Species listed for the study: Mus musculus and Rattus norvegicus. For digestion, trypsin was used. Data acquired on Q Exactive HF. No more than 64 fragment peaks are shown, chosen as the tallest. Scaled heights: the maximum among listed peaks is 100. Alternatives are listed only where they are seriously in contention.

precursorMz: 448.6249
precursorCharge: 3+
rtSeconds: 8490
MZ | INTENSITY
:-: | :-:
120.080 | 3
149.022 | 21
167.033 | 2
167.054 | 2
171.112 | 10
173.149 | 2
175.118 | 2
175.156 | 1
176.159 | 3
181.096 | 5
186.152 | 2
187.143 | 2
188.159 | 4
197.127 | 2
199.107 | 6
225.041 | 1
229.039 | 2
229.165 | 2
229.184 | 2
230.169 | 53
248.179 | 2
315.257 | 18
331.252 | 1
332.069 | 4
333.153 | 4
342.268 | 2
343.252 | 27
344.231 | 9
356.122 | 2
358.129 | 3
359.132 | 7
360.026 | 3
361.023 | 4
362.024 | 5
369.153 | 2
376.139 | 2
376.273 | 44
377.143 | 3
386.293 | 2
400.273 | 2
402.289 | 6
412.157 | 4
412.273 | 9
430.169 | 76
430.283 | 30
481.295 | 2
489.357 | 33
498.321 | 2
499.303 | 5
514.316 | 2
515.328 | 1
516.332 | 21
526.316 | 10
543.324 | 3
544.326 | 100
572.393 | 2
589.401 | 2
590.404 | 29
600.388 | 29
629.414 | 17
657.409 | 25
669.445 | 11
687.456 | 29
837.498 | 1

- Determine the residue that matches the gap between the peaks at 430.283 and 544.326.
  Peak-to-peak difference 114.043; matches asparagine (N), residue mass 114.043.

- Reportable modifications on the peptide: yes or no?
  Yes, report a TMT 6/10/11-plex tag on the N-terminus and a TMT 6/10/11-plex tag on K8.

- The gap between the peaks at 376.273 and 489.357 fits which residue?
  gap=113.084; residue=leucine or isoleucine (L/I); residue mass=113.084

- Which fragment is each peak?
  376.27 is y1 +K(tmt), 489.36 is y2 +I, 590.40 is y3 +T, 687.46 is y4 +P, 344.23 is y4++, 343.25 is b1 +(tmt)-I, 430.28 is b2 +S, 544.33 is b3 +N, 657.41 is b4 +I, 572.39 is y3-H2O, 669.45 is y4-H2O, 412.27 is b2-H2O, 526.32 is b3-H2O, 837.50 is b6-H2O, 315.26 is a1, 402.29 is a2, 516.33 is a3, 629.41 is a4, 171.11 is internal-PT-CO, 181.10 is internal-PT-H2O, 199.11 is internal-PT, 230.17 is whole tag

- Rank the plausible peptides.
  (tmt)-ISNIPTIK(tmt)
Confidence: confident